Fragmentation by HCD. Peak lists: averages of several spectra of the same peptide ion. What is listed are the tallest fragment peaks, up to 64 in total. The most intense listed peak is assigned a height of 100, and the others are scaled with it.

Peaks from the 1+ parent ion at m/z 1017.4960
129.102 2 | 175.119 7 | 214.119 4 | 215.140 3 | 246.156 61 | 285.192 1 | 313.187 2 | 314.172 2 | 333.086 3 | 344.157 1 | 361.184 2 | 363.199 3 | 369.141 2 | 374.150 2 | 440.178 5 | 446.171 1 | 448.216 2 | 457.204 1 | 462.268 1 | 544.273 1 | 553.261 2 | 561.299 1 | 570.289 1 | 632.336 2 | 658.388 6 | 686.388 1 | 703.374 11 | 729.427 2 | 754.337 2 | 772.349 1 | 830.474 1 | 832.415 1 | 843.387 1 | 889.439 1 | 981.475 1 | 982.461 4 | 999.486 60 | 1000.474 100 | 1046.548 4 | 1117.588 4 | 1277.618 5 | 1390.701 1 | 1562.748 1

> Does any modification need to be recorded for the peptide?
Nope.

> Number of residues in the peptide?
It contains 10 residues.

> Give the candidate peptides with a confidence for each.
QGEAALSDAR
ID confidence: 99%
Close rivals: none

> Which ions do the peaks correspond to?
1000.474 [prec-17]; 246.156 [y(2)]; 999.486 [prec-18]; 703.374 [y(7)]; 175.119 [y(1)]; 440.178 [b(5)-17]; 553.261 [b(6)-17]; 361.184 [y(3)]; 754.337 [b(8)-18]; 448.216 [y(4)]; 632.336 [y(6)]; 457.204 [b(5)]; 843.387 [b(9)]; 544.273 [y(5)-17]; 772.349 [b(8)]; 570.289 [b(6)]; 889.439 [y(9)]; 561.299 [y(5)]; 832.415 [y(8)]

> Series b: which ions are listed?
b5, b6, b8 and b9.

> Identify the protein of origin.
Keratin, type II cuticular Hb3 (KRT83, P78385), residues 361 to 370; it is shared, with other genes numbering 4.

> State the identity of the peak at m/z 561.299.
m/z 561.299 is labelled y(5), which refers to the last 5 residues (LSDAR), charge 1+.

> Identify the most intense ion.
Peak at m/z 1000.474, assigned prec-17: the whole peptide after loss of ammonia.